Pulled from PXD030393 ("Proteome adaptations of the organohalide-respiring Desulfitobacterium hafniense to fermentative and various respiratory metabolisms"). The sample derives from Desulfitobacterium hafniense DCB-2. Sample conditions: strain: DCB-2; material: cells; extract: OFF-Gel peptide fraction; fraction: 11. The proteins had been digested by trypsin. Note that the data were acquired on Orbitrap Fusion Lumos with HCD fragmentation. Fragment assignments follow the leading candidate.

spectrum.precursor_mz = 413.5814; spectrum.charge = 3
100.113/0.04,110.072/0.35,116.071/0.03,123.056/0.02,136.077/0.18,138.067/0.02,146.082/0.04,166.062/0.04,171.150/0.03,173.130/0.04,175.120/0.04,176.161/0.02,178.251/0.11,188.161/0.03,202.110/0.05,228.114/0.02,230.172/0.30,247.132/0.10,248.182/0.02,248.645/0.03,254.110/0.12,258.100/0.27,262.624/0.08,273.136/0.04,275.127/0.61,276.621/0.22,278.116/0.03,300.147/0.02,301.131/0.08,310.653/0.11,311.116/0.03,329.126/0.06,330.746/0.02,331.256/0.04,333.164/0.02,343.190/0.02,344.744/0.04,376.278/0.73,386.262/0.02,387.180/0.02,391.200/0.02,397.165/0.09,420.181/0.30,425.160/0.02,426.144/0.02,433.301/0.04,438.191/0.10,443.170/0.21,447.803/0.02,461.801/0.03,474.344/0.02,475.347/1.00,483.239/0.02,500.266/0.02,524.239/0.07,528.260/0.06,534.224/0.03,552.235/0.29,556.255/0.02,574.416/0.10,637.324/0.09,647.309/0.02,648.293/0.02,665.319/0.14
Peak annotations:
376.28 y1
475.35 y2
574.42 y3
275.13 b2
138.07 b2++
438.19 b3
552.24 b4
276.62 b4++
665.32 b5
333.16 b5++
420.18 b3-H2O
534.22 b4-H2O
647.31 b5-H2O
648.29 b5-NH3
247.13 a2
524.24 a4
637.32 a5
273.14 int(HY-CO)
278.12 int(YN)
301.13 int(HY)
391.20 int(YNL)
528.26 int(HYNL)
110.07 immonium H
136.08 immonium Y
230.17 intact tag
Putative IDs:
* HHYNLVVK[TMT6plex] (confidence 99%)
Mods: a TMT 6/10/11-plex tag on K8
Molecular formula: C55[13C]4H92N15[15N]O13
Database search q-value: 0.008
Species: Desulfitobacterium hafniense
Neutral mass: 1237.722 Da
Order not fixed by the main ion series: none